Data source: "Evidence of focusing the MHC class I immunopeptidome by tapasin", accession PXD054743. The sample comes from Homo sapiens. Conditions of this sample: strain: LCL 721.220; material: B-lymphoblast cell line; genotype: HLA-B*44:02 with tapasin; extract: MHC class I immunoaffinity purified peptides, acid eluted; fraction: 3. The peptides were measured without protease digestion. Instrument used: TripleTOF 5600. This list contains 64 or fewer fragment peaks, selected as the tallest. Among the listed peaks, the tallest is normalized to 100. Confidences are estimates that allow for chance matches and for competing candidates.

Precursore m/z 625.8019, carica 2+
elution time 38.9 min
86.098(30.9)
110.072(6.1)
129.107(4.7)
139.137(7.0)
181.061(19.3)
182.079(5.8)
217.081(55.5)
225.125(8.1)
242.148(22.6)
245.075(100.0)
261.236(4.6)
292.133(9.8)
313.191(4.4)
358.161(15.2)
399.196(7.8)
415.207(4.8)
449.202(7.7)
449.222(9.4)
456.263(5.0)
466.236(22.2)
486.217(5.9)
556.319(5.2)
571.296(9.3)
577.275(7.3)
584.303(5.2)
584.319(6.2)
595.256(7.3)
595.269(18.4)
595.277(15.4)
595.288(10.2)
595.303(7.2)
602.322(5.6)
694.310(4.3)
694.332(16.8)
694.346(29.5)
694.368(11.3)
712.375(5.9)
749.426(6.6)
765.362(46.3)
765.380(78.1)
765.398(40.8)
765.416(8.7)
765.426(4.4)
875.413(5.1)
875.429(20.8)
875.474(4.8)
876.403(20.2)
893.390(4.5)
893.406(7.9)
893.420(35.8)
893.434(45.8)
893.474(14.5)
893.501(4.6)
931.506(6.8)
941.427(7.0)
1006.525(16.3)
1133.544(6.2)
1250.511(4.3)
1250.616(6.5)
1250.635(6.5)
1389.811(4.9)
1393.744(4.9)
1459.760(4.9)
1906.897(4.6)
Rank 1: DEIQAVERQY (prob. 0.99)
Modified residues: none
Formula: C53H83N15O20
Theoretical neutral mass: 1249.5939 Da
Matched intensity: 52%
Bonds covered: 7 of 9
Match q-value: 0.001
From protein: Cytoplasmic aconitate hydratase (ACO1, P21399)
Taxon: Homo sapiens
Stretches of unproven order: D1-E2, R8-Q9
Ions assigned:
- immonium L/I, 86.098
- y1, 182.079
- a2, 217.081
- IQ internal, 242.148
- b2, 245.075
- b3, 358.161
- y3-17, 449.202
- y3, 466.236
- b4, 486.217
- y4-18, 577.275
- y4, 595.288
- y5, 694.346
- y6, 765.380
- y7-18, 875.429
- y7-17, 876.403
- y7, 893.434
- y8, 1006.525